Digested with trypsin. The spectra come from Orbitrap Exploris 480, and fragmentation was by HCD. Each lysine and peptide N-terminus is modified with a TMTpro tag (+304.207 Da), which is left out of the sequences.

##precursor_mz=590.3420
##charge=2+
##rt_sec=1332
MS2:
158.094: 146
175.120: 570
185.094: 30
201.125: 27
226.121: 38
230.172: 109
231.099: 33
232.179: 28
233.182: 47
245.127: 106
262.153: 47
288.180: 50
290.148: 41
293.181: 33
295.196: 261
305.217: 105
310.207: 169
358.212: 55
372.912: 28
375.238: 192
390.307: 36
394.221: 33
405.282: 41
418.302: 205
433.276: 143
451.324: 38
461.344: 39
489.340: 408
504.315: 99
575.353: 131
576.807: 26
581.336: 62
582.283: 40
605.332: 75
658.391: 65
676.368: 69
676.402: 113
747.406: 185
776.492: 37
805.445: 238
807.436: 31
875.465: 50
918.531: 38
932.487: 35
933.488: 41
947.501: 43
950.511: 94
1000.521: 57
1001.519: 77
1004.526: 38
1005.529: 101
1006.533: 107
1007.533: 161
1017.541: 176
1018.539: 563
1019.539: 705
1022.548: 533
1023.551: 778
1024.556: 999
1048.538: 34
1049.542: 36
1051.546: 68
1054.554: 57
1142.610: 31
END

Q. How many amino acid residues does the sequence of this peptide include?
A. The peptide is 8 residues long.

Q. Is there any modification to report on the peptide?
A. Negative.

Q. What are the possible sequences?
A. QAATELSR
Match probability: 99%

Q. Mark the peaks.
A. 158.094 y(1)-NH3, 175.120 y(1), 245.127 y(2)-NH3, 262.153 y(2), 305.217 cleaved tag, 358.212 y(3)-NH3, 375.238 y(3), 405.282 a(1), 433.276 b(1), 504.315 b(2), 575.353 b(3), 581.336 p-H2O(2+), 605.332 y(5), 658.391 b(4)-H2O, 676.368 y(6), 676.402 b(4), 747.406 y(7), 805.445 b(5), 918.531 b(6)